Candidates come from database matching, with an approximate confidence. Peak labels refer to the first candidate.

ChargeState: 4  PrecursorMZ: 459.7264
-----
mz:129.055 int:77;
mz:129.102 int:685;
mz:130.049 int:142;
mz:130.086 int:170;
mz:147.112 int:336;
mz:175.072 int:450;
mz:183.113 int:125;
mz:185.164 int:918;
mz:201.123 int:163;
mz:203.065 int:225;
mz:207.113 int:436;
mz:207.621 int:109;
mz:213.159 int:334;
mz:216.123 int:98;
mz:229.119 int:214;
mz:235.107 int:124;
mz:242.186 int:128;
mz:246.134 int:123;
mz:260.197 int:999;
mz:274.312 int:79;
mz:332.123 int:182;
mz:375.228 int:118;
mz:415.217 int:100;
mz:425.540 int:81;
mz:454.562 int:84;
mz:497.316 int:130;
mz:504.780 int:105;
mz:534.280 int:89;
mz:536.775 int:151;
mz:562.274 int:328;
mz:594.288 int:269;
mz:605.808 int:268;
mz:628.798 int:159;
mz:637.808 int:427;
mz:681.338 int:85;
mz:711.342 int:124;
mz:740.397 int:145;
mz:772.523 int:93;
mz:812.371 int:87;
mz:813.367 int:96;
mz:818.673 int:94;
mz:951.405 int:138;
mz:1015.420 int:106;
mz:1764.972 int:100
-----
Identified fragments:
260.197,y2
185.164,a2
129.102,y1-H2O
175.072,internal DS-CO
207.113,internal SF-CO
637.808,y11(2+)
147.112,y1
213.159,b2
594.288,y10(2+)
605.808,y11-CH4SO(2+)
203.065,internal DS
229.119,internal LD
130.086,y1-NH3
201.123,internal LD-CO
628.798,y11-H2O(2+)
536.775,y9(2+)
740.397,y6
242.186,y2-H2O
235.107,internal SF
711.342,y12(2+)
375.228,y3
504.780,y9-CH4SO(2+)
415.217,b4
812.371,y14(2+)
425.540,y11(3+)
Proposed sequence: VLDSFSN(deam)GM(ox)KHLDDLK [99%]
PTMs: deamidation on N7 and oxidation on M9
Elemental formula: C79H126N20O28S
Explained intensity: 76%
Bonds covered: 9 of 15
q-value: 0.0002
Organism: Bos taurus
Order taken from the database: V1-L2, D3-S4, G8-K10, H11-D13

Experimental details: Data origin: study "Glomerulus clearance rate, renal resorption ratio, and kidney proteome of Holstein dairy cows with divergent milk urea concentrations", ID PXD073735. The sample derives from Bos taurus. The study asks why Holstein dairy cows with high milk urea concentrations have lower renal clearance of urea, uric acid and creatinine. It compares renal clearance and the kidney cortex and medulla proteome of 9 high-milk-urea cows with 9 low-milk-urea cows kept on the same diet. Sample details: strain: German Holstein; material: kidney cortex and medulla; medium: total mixed ration, 15% crude protein. Peptides were produced with trypsin as the protease. Measurements were performed with Q Exactive HF as the instrument.